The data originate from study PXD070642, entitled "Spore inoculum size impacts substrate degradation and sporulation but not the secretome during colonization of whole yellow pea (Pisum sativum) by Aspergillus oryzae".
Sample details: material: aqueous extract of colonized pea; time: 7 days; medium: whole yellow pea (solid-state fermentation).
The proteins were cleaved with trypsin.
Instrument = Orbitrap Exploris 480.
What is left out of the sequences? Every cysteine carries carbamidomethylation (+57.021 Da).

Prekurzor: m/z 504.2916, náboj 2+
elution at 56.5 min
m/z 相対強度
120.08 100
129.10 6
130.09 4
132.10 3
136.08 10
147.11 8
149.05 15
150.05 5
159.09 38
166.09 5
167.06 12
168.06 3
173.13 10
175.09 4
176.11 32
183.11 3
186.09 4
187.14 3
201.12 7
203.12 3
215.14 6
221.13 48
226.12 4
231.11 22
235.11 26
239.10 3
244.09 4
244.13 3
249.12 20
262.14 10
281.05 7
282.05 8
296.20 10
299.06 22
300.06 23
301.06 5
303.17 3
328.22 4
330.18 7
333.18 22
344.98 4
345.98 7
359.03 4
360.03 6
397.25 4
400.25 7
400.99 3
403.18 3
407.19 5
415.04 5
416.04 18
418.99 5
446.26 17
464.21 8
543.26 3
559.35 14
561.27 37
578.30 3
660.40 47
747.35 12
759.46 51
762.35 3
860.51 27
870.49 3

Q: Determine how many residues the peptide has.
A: 9 amino acid residues.

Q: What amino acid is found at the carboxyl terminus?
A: The residue is lysine (K).

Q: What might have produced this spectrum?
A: FTVTLIADK (almost certain, 99%)

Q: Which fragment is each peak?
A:
120.08: F immonium
759.46: y7
221.13: a2
660.40: y6
860.51: y8
231.11: b2-H2O
333.18: y3
249.12: b2
446.26: y4
559.35: y5
262.14: y2
173.13: int. TV-CO
147.11: y1
201.12: int. TV
330.18: b3-H2O
215.14: int. TL
129.10: y1-H2O
328.22: int. TLI
130.09: y1-NH3
244.13: y2-H2O
187.14: int. TL-CO
183.11: int. TV-H2O

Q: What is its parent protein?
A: Aminopeptidase (AO090023000645, Q2UGZ9, Aspergillus oryzae), residues 168 to 176.